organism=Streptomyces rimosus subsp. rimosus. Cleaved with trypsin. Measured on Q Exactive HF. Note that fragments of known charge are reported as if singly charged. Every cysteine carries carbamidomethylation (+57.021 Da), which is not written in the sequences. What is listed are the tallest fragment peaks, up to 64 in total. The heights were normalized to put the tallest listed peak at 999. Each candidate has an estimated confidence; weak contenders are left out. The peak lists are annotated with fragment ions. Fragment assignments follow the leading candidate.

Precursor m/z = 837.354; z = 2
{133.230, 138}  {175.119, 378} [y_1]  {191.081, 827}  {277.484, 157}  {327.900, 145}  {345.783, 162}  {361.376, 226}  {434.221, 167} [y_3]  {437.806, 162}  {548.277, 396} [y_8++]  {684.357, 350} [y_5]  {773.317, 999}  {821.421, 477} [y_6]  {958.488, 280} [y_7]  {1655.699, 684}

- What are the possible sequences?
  {"CSTDDHHHHLVCR": "firm"}

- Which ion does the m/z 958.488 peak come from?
  The signal at m/z 958.488 is annotated y_7: the last 7 residues (HHHLVCR), charge 1+.

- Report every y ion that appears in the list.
  y1, y3, y5, y6, y7 and y8.

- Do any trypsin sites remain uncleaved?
  It has none.